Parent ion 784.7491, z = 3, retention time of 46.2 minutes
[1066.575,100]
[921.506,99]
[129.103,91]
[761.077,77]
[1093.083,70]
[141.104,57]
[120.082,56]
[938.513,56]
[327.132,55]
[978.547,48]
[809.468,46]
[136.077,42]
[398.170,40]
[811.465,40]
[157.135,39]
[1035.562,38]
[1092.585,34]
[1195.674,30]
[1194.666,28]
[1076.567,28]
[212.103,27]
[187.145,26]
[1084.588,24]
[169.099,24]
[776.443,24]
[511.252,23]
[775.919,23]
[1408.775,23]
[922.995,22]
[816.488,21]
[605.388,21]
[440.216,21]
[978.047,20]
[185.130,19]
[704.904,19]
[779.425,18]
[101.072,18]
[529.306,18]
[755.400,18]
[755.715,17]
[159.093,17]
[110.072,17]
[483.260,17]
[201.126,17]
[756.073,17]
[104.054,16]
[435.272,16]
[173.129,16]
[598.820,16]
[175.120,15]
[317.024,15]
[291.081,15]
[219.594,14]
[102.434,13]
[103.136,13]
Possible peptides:
  APNDLGYAAATLKQEGFAVFLR (probable, 90%)
Modified residues: none
Formula: C108H166N28O31
Monoisotopic mass: 2351.2274 Da
Precursor error: -0.8 ppm
Cleavages seen: 14 of 21
From protein: Short-chain dehydrogenase (C3Y92_01135, A0A4P6HGP2)
Residues: 35-56
Observed mass: 2351.225 Da
Peak labels: immonium Q 101.07, immonium F 120.08, immonium Y 136.08, a(2) 141.10, b(2) 169.10, y(1) 175.12, int(PN) 212.10, int(PND) 327.13, b(4) 398.17, y(3) 435.27, int(PNDL) 440.22, a(5) 483.26, b(5) 511.25, y(5) 605.39, y(12)^2+ 704.90, y(21)^3+ 761.08, y(7) 809.47, y(15)^2+ 811.47, y(17)^2+ 921.51, y(8) 938.51, y(18)^2+ 978.05, y(19)^2+ 1035.56, y(9) 1066.58, y(20)^2+ 1092.59, y(20)^2+ M+1 1093.08, y(10) 1194.67, y(10) M+1 1195.67

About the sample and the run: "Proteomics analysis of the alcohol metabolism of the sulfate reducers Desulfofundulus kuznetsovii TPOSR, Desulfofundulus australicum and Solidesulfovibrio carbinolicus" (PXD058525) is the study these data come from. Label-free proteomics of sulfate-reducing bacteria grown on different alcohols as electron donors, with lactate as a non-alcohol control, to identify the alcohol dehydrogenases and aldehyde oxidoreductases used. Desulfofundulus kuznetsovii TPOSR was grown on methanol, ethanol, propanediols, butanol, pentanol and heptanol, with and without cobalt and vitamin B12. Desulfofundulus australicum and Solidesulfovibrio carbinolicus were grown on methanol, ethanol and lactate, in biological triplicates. The sample: material: cells; genotype: wild type; treatment: electron donor: methanol; dose: 20 mM; medium: sulfate basal medium with cobalt and vitamin B12; time: mid-exponential phase. Proteins were digested with trypsin. Recorded with HCD fragmentation (instrument: Orbitrap Exploris 480).